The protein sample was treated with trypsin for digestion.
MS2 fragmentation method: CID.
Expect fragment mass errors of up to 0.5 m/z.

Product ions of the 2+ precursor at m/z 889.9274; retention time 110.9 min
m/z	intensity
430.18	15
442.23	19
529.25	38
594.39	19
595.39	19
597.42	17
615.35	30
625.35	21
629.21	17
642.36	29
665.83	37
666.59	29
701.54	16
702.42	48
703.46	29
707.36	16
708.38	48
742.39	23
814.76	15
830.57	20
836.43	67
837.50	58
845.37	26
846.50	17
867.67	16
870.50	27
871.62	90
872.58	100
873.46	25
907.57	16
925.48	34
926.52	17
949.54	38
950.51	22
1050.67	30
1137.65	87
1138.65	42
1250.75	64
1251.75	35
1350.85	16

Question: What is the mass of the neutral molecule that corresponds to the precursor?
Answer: In daltons, 1777.840, from (m/z − 1.00728) × 2.

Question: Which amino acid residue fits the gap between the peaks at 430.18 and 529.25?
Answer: Gap of 99.07 observed, consistent with residue mass 99.07 for valine (V).

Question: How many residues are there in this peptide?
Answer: Peptide length = 16 residues.

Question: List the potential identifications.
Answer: NDEAVLSTIQNNFGEK
ID confidence: 0.99

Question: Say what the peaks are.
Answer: 594.39 y5; 708.38 y6; 836.43 y7; 949.54 y8; 1050.67 y9; 1137.65 y10; 1250.75 y11; 430.18 b4; 529.25 b5; 642.36 b6; 830.57 b8; 625.35 b6-NH3; 925.48 b9-H2O; 950.51 y8 M+1; 1138.65 y10 M+1; 1251.75 y11 M+1

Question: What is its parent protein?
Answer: GTPase IMAP family member 8 (GIMAP8, Q8ND71), residues 339 to 354.